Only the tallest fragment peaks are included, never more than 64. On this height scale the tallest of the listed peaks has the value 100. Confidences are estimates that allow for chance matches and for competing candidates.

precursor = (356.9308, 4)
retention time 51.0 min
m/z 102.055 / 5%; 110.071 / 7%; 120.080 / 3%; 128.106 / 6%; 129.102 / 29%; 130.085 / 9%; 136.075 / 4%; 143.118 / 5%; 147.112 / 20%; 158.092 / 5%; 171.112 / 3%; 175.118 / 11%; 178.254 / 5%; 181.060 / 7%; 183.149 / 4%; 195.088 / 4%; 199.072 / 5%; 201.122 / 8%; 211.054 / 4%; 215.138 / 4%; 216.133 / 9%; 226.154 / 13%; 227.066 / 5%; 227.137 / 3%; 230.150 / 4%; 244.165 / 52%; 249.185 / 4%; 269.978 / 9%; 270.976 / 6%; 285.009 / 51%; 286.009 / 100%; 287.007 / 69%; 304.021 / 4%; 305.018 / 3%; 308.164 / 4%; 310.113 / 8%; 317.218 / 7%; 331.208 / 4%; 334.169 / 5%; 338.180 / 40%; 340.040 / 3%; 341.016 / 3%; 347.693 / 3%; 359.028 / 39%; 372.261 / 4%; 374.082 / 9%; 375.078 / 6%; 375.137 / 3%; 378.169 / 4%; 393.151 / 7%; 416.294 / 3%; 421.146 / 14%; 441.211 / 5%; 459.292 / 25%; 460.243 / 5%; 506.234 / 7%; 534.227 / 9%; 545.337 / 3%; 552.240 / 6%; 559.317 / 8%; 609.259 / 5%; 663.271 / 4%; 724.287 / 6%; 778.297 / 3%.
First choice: EDGHLEDGLSKPK
How sure: highly likely
Mods: none
Elemental formula: C60H97N17O23
Calculated mass: 1423.6943 Da
Mass error: -0.2 ppm
Bonds covered: 5 of 12
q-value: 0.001
Measured neutral mass: 1423.694 Da
Order not shown by the fragments: E1-L5, E6-L9
Interpreted peaks: {"a(1)": 102.055, "immonium H": 110.071, "y(1)-H2O": 129.102, "y(1)-NH3": 130.085, "y(1)": 147.112, "y(2)-H2O": 226.154, "b(2)-H2O": 227.066, "y(2)-NH3": 227.137, "y(4)^2": 230.150, "y(2)": 244.165, "internal-DGH": 310.113, "y(3)": 372.261, "b(4)-H2O": 421.146, "y(4)": 459.292, "b(5)-H2O": 534.227, "b(5)": 552.240, "b(6)-H2O": 663.271, "b(7)-H2O": 778.297}

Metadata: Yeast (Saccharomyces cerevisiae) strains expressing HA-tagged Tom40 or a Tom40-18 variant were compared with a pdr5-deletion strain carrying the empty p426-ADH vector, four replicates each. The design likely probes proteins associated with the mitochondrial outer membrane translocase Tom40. Sample details: organism: Saccharomyces cerevisiae. Digestion enzyme: trypsin. Fragmentation used: HCD.